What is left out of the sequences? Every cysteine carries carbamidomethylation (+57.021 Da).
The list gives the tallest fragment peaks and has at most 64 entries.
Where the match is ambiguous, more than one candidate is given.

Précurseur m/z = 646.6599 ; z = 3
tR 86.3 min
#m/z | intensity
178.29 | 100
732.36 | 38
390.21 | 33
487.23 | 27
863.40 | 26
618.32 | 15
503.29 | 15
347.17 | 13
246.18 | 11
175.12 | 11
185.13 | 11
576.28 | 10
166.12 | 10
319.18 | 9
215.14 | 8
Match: LAVGYTLDELMNDITGGR
Assignment confidence: 0.90
Elemental formula: C83H136N22O29S
Precursor error: +0.7 ppm
Explained intensity: 46%
Bonds covered: 7 of 17
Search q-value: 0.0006
Protein: Carbamoyl phosphate synthase large chain (carB, P63737)
Position in protein: 326-343
Species: Escherichia coli
Precursor neutral mass: 1936.958 Da
What each peak is:
* 175.12 = y1
* 185.13 = b2
* 215.14 = int(TL)
* 390.21 = y4
* 503.29 = y5
* 618.32 = y6
* 732.36 = y7
* 863.40 = y8

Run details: The specimen is from Escherichia coli. The study develops and validates false-discovery-rate estimation for protein-protein interactions identified by crosslinking mass spectrometry in E. coli. In this dataset, complexes affinity-purified from E. coli K12 strains with endogenously SPA-tagged RpoB, NusG or YacL were crosslinked with the photoactivatable crosslinker sulfo-SDA. Crosslinked peptides were separated by size exclusion and acquired per fraction in duplicate injections to map the binding site of YacL on RNA polymerase. Proteins were digested with trypsin. Spectra were acquired on Orbitrap Fusion Lumos.